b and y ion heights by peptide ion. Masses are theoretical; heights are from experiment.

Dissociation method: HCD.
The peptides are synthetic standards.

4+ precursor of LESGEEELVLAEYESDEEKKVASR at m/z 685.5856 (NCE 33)
175.119 158 y1+
243.134 332 b2+
262.151 51 y2+
330.166 38 b3+
333.188 180 y3+
344.727 30 y6++
432.257 126 y4+
473.769 43 y8++
480.904 36 y12+++
516.230 58 b5+
531.283 63 y9++
560.352 129 y5+
574.799 280 y10++
585.292 60 y15+++
618.314 34 y16+++
639.320 337 y11++
645.273 141 b6+
688.446 89 y6+
720.852 733 y12++
774.315 239 b7+
785.373 709 y13++
820.892 999 y14++
877.434 887 y15++
887.399 289 b8+
926.968 247 y16++
946.532 76 y8+
983.510 120 y17++
986.468 202 b9+
1048.031 77 y18++
1061.559 51 y9+
1148.591 82 y10+
1277.633 66 y11+

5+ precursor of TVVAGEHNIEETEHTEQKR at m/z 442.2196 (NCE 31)
175.119 159 y1+
201.123 377 b2+
216.140 12 y3++
300.192 16 b3+
303.214 24 y2+
331.185 16 y5++
399.714 206 y6++
431.272 49 y3+
464.236 32 y7++
514.760 133 y8++
550.933 337 y13+++
560.315 120 y4+
579.281 147 y9++
593.947 57 y14+++
612.954 439 y15+++
636.633 999 y16+++
643.802 175 y10++
661.363 228 y5+
669.656 20 y17+++
700.344 106 y11++
705.331 16 b13++
757.366 183 y12++
798.422 105 y6+
825.895 65 y13++
927.464 32 y7+

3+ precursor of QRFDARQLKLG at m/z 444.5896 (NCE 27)
189.123 194 y2+
274.135 3 b4++
285.167 12 b2+
309.653 1 b5++
317.218 23 y3+
357.735 3 y6++
387.704 29 b6++
393.253 946 y7++
430.302 5 y4+
432.235 4 b3+
450.767 6 y8++
451.733 70 b7++
508.275 213 b8++
524.301 16 y9++
547.262 754 b4+
558.361 8 y5+
572.323 999 b9++
618.299 4 b5+
628.865 9 b10++
774.401 2 b6+

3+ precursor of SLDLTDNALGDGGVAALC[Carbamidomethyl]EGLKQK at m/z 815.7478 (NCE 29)
147.113 86 y1+
201.123 507 b2+
275.171 82 y2+
316.150 999 b3+
403.266 77 y3+
429.234 84 b4+
488.268 35 y8++
523.787 32 y9++
530.282 62 b5+
559.305 51 y10++
573.372 134 y5+
665.861 132 y13++
702.414 49 y6+
723.375 97 y14++
751.885 490 y15++
759.352 30 b7+
808.427 426 y16++
830.389 58 b8+
843.946 189 y17++
862.445 205 y7+
900.967 220 y18++
958.481 338 y19++
975.529 174 y8+
1000.495 89 b10+
1009.005 515 y20++
1046.566 206 y9+
1065.547 131 y21++
1117.603 292 y10+
1123.060 199 y22++
1216.672 42 y11+
1273.693 46 y12+
1330.715 126 y13+
1445.742 76 y14+
1502.763 214 y15+
1615.847 52 y16+

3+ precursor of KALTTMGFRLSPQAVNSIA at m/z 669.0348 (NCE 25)
200.139 13 b2+
203.139 157 y2+
290.171 34 y3+
313.223 13 b3+
404.214 36 y4+
503.282 12 y5+
503.779 15 b9++
515.319 9 b5+
560.321 28 b10++
603.837 124 b11++
646.359 15 b6+
652.363 14 b12++
716.392 294 b13++
751.911 737 b14++
799.431 24 y8+
801.445 712 b15++
850.449 19 b8+
858.467 339 b16++
901.983 999 b17++
903.483 69 y17++
958.525 33 b18++
1206.666 14 b11+

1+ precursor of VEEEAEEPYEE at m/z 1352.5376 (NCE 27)
229.118 42 b2+
277.103 78 y2+
358.161 83 b3+
440.166 80 y3+
487.203 122 b4+
537.219 999 y4+
558.241 160 b5+
666.262 149 y5+
687.283 281 b6+
795.304 24 y6+
816.326 318 b7+
866.341 13 y7+
913.379 31 b8+
995.384 12 y8+
1076.442 74 b9+
1205.484 46 b10+

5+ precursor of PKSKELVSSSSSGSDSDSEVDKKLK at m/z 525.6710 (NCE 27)
147.113 97 y1+
157.097 12 b3++
211.143 22 y5+++
226.155 67 b2+
258.697 16 y4++
260.197 46 y2+
285.666 16 b5++
313.187 10 b3+
316.211 12 y5++
342.208 47 b6++
348.529 11 b10+++
365.745 29 y6++
377.540 20 b11+++
383.543 54 y10+++
388.292 31 y3+
391.742 143 b7++
421.886 62 y11+++
430.266 15 y7++
435.258 107 b8++
450.896 112 y12+++
454.568 28 b14+++
469.904 42 y13+++
473.782 200 y8++
478.774 188 b9++
492.911 186 b15+++
498.914 67 y14+++
516.387 56 y4+
521.921 52 b16+++
531.295 298 y9++
565.806 422 b11++
574.812 857 y10++
609.322 172 b12++
631.414 59 y5+
632.325 999 y11++
637.833 302 b13++
675.841 489 y12++
681.349 89 b14++
683.409 26 b6+
704.352 659 y13++
730.482 39 y6+
738.862 195 b15++
747.868 232 y14++
782.378 33 b16++
782.477 35 b7+
791.384 33 y15++
859.525 25 y7+
869.509 37 b8+
946.557 39 y8+
956.541 17 b9+

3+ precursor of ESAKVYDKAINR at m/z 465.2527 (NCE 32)
175.119 380 y1+
217.082 35 b2+
237.145 37 y4++
289.162 256 y2+
301.193 138 y5++
358.706 42 y6++
402.246 637 y3+
440.238 131 y7++
473.283 999 y4+
489.772 154 y8++
553.819 111 y9++
589.338 196 y10++
601.378 187 y5+
632.854 119 y11++
716.405 209 y6+
879.468 155 y7+
978.537 92 y8+

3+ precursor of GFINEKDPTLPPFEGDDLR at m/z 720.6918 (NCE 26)
175.119 8 y1+
205.097 14 b2+
288.203 155 y2+
318.181 9 b3+
403.230 13 y3+
426.198 4 y7++
432.224 4 b4+
474.725 47 y8++
501.748 9 b9++
518.257 3 y4+
523.251 999 y9++
558.290 13 b10++
561.267 16 b5+
575.278 26 y5+
579.793 9 y10++
606.817 21 b11++
678.843 3 y12++
689.362 12 b6+
704.321 22 y6+
800.404 7 y14++
804.389 37 b7+
851.389 28 y7+
864.926 4 y15++
901.441 5 b8+
921.947 22 y16++
948.442 171 y8+
978.489 8 y17++
1002.489 53 b9+
1045.495 194 y9+
1115.573 273 b10+
1158.579 4 y10+

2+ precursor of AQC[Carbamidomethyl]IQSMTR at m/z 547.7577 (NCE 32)
175.119 146 y1+
200.103 442 b2+
360.134 220 b3+
407.207 56 y3+
448.210 17 y7++
473.218 31 b4+
494.239 259 y4+
512.239 23 y8++
622.298 537 y5+
735.382 338 y6+
895.412 999 y7+

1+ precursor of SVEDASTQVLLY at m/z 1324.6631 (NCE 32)
187.108 331 b2+
316.150 248 b3+
431.177 538 b4+
502.214 999 b5+
589.246 492 b6+
690.294 126 b7+
818.353 455 b8+
917.421 733 b9+
1030.505 113 b10+

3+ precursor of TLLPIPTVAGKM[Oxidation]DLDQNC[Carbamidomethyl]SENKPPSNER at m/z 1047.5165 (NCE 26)
175.119 55 y1+
215.139 999 b2+
304.162 11 y2+
328.223 315 b3+
414.222 10 y7++
425.276 266 b4+
471.244 27 y8++
538.360 108 b5+
602.289 47 y5+
699.342 508 y6+
716.318 19 y12++
780.347 68 y13++
827.437 36 y7+
835.529 14 b8+
894.402 32 y15++
941.480 42 y8+
1025.434 25 y17++
1100.535 20 b20++
1117.992 50 y19++
1153.510 64 y20++
1157.555 27 y10+
1157.556 27 b21++
1203.045 18 y21++
1302.095 340 y23++
1358.637 21 y24++
1407.163 190 y25++
1559.687 33 y13+

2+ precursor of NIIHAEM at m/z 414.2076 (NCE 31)
150.058 999 y1+
228.134 183 b2+
279.101 13 y2+
341.218 24 b3+
350.138 29 y3+
478.277 58 b4+
487.197 493 y4+
549.314 75 b5+
600.281 467 y5+
678.357 67 b6+
713.365 46 y6+

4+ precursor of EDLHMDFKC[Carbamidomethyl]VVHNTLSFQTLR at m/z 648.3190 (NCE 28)
175.119 106 y1+
245.077 82 b2+
288.203 27 y2+
332.692 90 y5++
376.208 32 y6++
389.251 244 y3+
495.220 76 b4+
517.309 397 y4+
542.578 77 b13+++
576.261 145 b14+++
608.825 40 y10++
617.330 419 y15+++
664.378 342 y5+
699.352 86 y17+++
707.894 27 y12++
741.287 327 b6+
745.038 120 y18+++
751.410 999 y6+
756.342 110 b12++
782.733 80 y19+++
787.909 288 y13++
821.075 64 y20+++
851.956 140 y14++
963.945 42 b16++
965.541 103 y8+
1079.584 85 y9+